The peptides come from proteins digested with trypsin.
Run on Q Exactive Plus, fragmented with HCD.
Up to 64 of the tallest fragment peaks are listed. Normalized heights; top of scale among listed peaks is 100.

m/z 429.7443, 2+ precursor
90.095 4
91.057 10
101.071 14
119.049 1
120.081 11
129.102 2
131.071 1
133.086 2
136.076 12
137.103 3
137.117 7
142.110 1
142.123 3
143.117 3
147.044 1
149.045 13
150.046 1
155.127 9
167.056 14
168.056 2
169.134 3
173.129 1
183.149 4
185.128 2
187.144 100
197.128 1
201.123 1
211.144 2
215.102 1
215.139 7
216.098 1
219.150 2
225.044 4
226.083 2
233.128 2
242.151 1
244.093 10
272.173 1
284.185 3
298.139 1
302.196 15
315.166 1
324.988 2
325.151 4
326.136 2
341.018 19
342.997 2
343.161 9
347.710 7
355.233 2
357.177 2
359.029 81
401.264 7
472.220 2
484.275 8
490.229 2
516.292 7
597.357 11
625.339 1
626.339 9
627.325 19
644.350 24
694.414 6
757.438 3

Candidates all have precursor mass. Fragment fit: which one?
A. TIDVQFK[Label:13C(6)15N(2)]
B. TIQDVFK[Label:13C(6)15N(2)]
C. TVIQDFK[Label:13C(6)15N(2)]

B
In terms of matched b and y ions, the counts are 5 for A, 7 for B and 4 for C.

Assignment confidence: 0.99
Ions assigned: {"a2": 187.144, "y5": 644.350, "y5-NH3": 627.325, "y2": 302.196, "imm(Q)": 101.071, "imm(F)": 120.081, "internal QD": 244.093, "y5-H2O": 626.339, "y1": 155.127, "internal QDV": 343.161, "y1-H2O": 137.117, "y4": 516.292, "b2": 215.139, "y3": 401.264, "y6": 757.438, "y2-H2O": 284.185, "internal QDVF": 490.229, "internal IQD": 357.177, "b2-H2O": 197.128, "internal IQ": 242.151, "internal QD-CO": 216.098, "internal DV": 215.102}